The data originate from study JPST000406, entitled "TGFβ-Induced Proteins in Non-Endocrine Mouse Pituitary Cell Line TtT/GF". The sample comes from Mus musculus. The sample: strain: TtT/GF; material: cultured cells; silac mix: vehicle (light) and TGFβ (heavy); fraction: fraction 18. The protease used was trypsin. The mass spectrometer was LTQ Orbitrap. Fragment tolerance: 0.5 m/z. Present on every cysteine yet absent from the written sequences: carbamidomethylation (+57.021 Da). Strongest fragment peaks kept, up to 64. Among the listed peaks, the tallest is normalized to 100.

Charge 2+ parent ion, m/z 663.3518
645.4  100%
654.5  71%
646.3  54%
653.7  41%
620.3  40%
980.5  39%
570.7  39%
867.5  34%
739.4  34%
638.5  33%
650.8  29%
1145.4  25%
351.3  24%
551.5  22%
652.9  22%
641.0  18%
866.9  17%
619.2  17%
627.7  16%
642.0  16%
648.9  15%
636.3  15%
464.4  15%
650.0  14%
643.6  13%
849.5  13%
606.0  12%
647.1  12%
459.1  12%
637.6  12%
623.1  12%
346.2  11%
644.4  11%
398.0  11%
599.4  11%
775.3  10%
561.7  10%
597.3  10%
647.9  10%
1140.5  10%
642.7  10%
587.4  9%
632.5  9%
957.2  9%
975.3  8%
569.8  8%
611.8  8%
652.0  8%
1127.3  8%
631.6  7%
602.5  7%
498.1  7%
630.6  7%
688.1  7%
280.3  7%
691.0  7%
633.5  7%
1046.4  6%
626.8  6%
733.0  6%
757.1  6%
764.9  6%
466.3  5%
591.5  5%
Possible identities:
* NACLQTSSLAVR(+6), 0.99
Modified residues: a heavy SILAC label on R12 | Precursor mass error: +1.9 ppm | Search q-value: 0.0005 | Protein match: SCY1-like protein 2 (Scyl2, Q8CFE4) | Position in protein: 494-505 | Observed mass: 1324.689 Da | Stretches of unproven order: N1-A2, V11-R12
Peak labels:
645.4  100% ?
654.5  71% precursor-H2O++
646.3  54% ?
653.7  41% ?
620.3  40% ?
980.5  39% y9+
570.7  39% y10++
867.5  34% y8+
739.4  34% y7+
638.5  33% y6+
650.8  29% ?
1145.4  25% ?
351.3  24% y3+
551.5  22% y5+
652.9  22% ?
641.0  18% ?
866.9  17% ?
619.2  17% ?
627.7  16% ?
642.0  16% ?
648.9  15% ?
636.3  15% ?
464.4  15% y4+
650.0  14% ?
643.6  13% ?
849.5  13% y8-H2O+
606.0  12% ?
647.1  12% ?
459.1  12% b4+
637.6  12% ?
623.1  12% ?
346.2  11% b3+
644.4  11% ?
398.0  11% ?
599.4  11% ?
775.3  10% b7+
561.7  10% ?
597.3  10% ?
647.9  10% ?
1140.5  10% y10+
642.7  10% ?
587.4  9% b5+
632.5  9% ?
957.2  9% ?
975.3  8% ?
569.8  8% ?
611.8  8% ?
652.0  8% ?
1127.3  8% ?
631.6  7% ?
602.5  7% ?
498.1  7% ?
630.6  7% ?
688.1  7% b6+
280.3  7% y2+
691.0  7% ?
633.5  7% ?
1046.4  6% b10+
626.8  6% ?
733.0  6% ?
757.1  6% ?
764.9  6% ?
466.3  5% ?
591.5  5% ?